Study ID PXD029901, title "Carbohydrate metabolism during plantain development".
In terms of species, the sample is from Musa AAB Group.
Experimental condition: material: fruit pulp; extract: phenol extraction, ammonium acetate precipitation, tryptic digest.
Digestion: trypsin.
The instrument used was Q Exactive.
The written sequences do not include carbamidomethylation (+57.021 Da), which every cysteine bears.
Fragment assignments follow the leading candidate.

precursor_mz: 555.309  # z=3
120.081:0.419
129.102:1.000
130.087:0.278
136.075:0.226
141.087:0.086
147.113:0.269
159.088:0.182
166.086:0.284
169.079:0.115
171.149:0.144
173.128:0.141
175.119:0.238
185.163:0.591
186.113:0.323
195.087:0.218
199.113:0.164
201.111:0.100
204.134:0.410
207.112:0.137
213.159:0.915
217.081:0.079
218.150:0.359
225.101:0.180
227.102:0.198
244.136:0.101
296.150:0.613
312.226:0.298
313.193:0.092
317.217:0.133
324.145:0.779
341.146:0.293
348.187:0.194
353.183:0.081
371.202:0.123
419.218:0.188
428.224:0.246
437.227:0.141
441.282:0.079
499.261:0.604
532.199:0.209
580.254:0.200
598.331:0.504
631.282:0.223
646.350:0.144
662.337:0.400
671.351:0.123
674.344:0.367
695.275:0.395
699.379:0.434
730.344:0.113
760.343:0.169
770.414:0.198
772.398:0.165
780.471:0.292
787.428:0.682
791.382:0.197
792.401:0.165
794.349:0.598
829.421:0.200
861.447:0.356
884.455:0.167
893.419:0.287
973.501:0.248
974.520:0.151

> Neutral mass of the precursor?
Using (m/z − 1.00728) × 3, the mass is 1662.905 Da.

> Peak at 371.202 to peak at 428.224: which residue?
The distance between the peaks is 57.022, which fits the residue mass of glycine (G), 57.021.

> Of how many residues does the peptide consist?
A total of 16 residues.

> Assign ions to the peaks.
120.081 (b2-18^2+); 129.102 (y1-18); 130.087 (y1-17); 147.113 (y1); 341.146 (int. PEN); 371.202 (y3); 428.224 (y4); 441.282 (b4); 499.261 (y5); 598.331 (y6); 699.379 (y7); 770.414 (y8); 780.471 (b7); 884.455 (y9)

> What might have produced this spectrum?
KQLALPENATVAGHSK
Est. probability: 0.99
Also possible: n/a

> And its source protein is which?
Acyl carrier protein (GSMUA_250110.1, A0A804KQU7, Musa acuminata), residues 73 to 88.

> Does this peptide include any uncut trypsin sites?
1 altogether: after K1.